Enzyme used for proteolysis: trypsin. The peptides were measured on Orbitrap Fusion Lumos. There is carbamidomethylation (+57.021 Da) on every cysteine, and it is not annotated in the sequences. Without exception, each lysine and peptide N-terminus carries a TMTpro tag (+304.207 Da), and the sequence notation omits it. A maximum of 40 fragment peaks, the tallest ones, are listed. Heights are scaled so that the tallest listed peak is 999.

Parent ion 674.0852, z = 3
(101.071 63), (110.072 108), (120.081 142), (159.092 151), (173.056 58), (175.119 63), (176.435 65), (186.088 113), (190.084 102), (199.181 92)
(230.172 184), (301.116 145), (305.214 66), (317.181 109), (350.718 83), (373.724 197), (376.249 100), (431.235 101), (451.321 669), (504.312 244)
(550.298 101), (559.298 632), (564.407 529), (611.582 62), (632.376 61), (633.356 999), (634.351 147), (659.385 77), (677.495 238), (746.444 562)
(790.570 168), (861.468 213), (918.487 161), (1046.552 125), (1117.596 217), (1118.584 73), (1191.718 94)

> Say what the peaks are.
101.071 -> immonium Q; 173.056 -> DG internal; 186.088 -> GQ internal; 301.116 -> DGQ internal; 305.214 -> cleaved tag; 376.249 -> b1; 451.321 -> y1; 504.312 -> b2; 564.407 -> y2; 633.356 -> b3; 677.495 -> y3; 746.444 -> b4; 790.570 -> y4; 861.468 -> b5; 918.487 -> b6; 1046.552 -> b7; 1117.596 -> b8

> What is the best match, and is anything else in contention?
AQEIDGQALLLLK
Certainty: 0.99

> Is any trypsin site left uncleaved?
It has none.

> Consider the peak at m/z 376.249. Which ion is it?
m/z 376.249 is b1: the first residue (A), charge 1+.

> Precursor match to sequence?
The expected m/z is 674.0815, making the error +5.6 ppm.

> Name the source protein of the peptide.
Polyhomeotic-like protein 2 (Phc2, Q9QWH1), residues 810 to 822; it is shared, with other genes numbering 1.